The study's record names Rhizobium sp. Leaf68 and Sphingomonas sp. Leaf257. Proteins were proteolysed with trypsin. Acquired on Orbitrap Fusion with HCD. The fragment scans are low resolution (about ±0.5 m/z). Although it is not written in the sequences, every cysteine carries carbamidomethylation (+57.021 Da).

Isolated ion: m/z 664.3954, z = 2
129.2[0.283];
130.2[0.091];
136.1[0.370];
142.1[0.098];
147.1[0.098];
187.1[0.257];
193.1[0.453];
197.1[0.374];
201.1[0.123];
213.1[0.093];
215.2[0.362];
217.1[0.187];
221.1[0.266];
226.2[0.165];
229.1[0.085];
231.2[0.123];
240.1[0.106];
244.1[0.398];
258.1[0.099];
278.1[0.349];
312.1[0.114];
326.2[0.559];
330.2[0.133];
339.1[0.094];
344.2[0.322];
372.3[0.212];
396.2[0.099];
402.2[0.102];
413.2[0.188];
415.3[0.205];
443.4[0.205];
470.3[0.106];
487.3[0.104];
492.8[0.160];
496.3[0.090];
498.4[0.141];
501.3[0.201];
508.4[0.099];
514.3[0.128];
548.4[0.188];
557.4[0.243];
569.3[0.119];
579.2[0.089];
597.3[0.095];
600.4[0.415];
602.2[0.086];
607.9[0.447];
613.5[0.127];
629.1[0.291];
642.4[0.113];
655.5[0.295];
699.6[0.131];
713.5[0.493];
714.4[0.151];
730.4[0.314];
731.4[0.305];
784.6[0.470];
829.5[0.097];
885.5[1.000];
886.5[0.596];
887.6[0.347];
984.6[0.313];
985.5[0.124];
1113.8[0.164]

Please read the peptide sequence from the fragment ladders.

Given a precursor m/z of 664.3954 and a charge of 2+, the neutral mass equals 1326.776 Da.

For the y series, read from the C-terminus and start from water plus a proton (19.018):
y1 147.1: +128.1 = K/Q
y2 244.1: +97.0 = P
y3 372.3: +128.2 = K/Q
y4 501.3: +129.0 = E
y5 600.4: +99.1 = V
y6 713.5: +113.1 = L/I
y7 784.6: +71.1 = A
y8 885.5: +100.9 = T
y9 984.6: +99.1 = V
y10 1113.8: +129.2 = E
Step from the last y ion to MH+: 214.0 = a gap (could be D + V, or L/I + T, in either order)

Series: b; read from: N-terminus; start: a proton (1.007):
b2 215.2: +214.2 = a gap (could be D + V, or L/I + T, in either order)
b3 344.2: +129.0 = E

These steps get as far as (214.2 Da)EVTALVE(K/Q)P(K/Q), leaving the gaps open. Each L may be isoleucine.

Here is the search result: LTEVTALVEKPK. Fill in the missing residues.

The gap of 214.2 is LT, calculated 214.132.
Calculated mass 1326.776 Da; observed 1326.776 Da.

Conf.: 99%
Fragment assignments:
* 129.2 = y1-H2O
* 147.1 = y1
* 187.1 = a2
* 197.1 = b2-H2O
* 215.2 = b2
* 226.2 = y2-H2O
* 244.1 = y2
* 326.2 = b3-H2O
* 344.2 = b3
* 372.3 = y3
* 415.3 = a4
* 443.4 = b4 or y8++
* 492.8 = y9++
* 501.3 = y4
* 557.4 = y10++
* 597.3 = b6-H2O
* 600.4 = y5
* 607.9 = y11++
* 655.5 = p-H2O++
* 713.5 = y6
* 714.4 = y6 iso1
* 784.6 = y7
* 885.5 = y8
* 886.5 = y8 iso1
* 984.6 = y9
* 985.5 = y9 iso1
* 1113.8 = y10